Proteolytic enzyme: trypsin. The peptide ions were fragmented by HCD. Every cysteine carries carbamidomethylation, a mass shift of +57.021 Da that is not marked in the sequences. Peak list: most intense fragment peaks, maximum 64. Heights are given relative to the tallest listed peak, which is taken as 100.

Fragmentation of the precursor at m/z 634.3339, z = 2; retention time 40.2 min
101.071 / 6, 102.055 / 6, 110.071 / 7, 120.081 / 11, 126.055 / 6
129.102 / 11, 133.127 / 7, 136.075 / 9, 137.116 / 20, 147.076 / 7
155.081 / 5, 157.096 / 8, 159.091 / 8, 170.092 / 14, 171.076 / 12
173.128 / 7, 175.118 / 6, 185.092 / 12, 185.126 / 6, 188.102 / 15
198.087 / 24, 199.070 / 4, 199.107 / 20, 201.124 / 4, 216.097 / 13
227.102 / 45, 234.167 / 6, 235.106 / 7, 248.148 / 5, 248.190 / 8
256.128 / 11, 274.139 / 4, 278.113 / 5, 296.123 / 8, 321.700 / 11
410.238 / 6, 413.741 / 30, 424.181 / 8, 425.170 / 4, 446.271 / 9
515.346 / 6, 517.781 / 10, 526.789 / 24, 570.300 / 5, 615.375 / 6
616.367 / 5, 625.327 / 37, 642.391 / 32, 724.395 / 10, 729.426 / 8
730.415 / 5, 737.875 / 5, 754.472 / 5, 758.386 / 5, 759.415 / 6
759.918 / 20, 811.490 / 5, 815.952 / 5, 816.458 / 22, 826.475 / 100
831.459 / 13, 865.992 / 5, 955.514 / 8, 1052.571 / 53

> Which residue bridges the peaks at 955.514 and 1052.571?
gap=97.057; residue=proline (P); residue mass=97.053

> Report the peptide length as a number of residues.
Peptide length = 12 residues.

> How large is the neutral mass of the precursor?
Evaluating 2 × (m/z − 1.00728) gives 1266.653 Da.

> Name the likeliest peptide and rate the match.
QSPEPSPVTLGR (0.99)

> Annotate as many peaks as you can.
a1+ at 101.071 | immonium E at 102.055 | int(SP-CO) at 157.096 | int(VT-CO) at 173.128 | y1+ at 175.118 | int(SP) at 185.092 | a2+ at 188.102 | b2-H2O+ at 198.087 | b2-NH3+ at 199.070 | int(PE-CO) at 199.107 | int(VT) at 201.124 | b2+ at 216.097 | int(PE) at 227.102 | b3-NH3+ at 296.123 | y6++ at 321.700 | y8++ at 413.741 | b4-H2O+ at 424.181 | b4-NH3+ at 425.170 | y4+ at 446.271 | y10-H2O++ at 517.781 | y10++ at 526.789 | y11++ at 570.300 | precursor-H2O++ at 625.327 | y6+ at 642.391 | y7+ at 729.426 | y8+ at 826.475 | y9+ at 955.514 | y10+ at 1052.571